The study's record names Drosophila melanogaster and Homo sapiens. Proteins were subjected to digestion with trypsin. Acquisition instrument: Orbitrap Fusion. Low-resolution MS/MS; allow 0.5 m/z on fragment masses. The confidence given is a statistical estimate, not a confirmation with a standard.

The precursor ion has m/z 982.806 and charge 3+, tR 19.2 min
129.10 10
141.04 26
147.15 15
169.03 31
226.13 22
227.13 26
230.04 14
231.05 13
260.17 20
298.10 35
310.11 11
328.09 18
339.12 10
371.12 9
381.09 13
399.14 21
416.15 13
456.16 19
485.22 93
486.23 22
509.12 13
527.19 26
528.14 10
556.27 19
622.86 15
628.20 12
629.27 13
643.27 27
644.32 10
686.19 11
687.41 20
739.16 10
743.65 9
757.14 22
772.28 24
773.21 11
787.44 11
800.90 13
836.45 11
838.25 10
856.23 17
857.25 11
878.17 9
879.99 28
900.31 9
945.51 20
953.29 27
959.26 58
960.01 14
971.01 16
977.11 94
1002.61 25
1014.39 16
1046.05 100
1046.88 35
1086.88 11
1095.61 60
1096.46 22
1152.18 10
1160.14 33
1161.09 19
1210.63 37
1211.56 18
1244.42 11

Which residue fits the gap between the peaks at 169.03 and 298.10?
The spacing comes out at 129.07. That corresponds to glutamate (E), residue mass 129.04.

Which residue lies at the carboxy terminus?
It is lysine (K).

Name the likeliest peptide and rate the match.
APETQTEVSNMSANIETENKESAPQIK
Confidence in the match: firm
Alternatives: -

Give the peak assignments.
y19 2+ 1046.05, precursor-H2O 3+ 977.11, y4 485.22, y20 2+ 1095.61, y26 3+ 959.26, y22 2+ 1210.63, b3 298.10, y21 2+ 1160.14, b2 169.03, y16 2+ 879.99, y6 643.27, a2 141.04, b5 527.19, y18 2+ 1002.61, y7 772.28, y4 M+1 486.23, b7 757.14, b4 399.14, y2 260.17, y17 2+ 945.51, y12 2+ 687.41, y5 556.27, b8 856.23, y9 1014.39, y11 2+ 622.86, y1 147.15, b4-H2O 381.09, b5-H2O 509.12, y14 2+ 800.90, b6 628.20, b15 2+ 787.44, y15 2+ 836.45, y7 M+1 773.21, b8 M+1 857.25, b8-H2O 838.25, y6 M+1 644.32, b5 M+1 528.14, a4 or y3-NH3 371.12, y8 900.31

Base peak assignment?
Assignment for m/z 1046.05: y19 2+, i.e. the last 19 residues (SNMSANIETENKESAPQIK), charge 2+.

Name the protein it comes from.
Coilin (coil, A1Z7A8, Drosophila melanogaster), residues 166 to 192.

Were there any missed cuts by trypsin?
1 found, after K20.

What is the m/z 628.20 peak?
What appears at m/z 628.20 is b6, namely the first 6 residues (APETQT), charge 1+.